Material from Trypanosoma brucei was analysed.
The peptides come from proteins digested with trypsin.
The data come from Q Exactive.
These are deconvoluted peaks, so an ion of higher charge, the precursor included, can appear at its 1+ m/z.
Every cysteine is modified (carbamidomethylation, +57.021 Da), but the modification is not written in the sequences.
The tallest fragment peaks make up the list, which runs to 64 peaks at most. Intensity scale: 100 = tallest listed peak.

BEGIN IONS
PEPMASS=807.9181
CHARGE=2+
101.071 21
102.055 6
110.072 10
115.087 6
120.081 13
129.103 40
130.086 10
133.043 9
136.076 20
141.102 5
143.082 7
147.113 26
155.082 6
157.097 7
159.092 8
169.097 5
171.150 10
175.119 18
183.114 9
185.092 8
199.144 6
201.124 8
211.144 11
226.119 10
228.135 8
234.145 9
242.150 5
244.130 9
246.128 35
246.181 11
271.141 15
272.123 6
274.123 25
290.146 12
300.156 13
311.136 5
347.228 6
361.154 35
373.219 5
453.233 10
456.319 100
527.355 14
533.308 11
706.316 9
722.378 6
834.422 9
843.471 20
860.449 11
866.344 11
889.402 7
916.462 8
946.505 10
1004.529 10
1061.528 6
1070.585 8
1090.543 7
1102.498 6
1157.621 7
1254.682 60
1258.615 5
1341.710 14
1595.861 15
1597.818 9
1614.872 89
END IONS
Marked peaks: 147.113 -> y1, 234.145 -> y2, 347.228 -> y3, 533.308 -> y4, 843.471 -> y8, 1070.585 -> y11, 1157.621 -> y12, 1254.682 -> y13, 1341.710 -> y14, 274.123 -> b2, 361.154 -> b3, 129.103 -> y1-H2O, 130.086 -> y1-NH3, 133.043 -> a1, 246.128 -> a2, 228.135 -> internal-GGL, 272.123 -> internal-SPS, 159.092 -> imm W
Ranking:
  CLSPSGGLGGPVWLSK - confident
Elemental formula: C72H115N19O21S; Protein match: Uncharacterized protein (Tb08.4A8.650, Q57UV8); Species: Trypanosoma brucei; Neutral mass: 1613.822 Da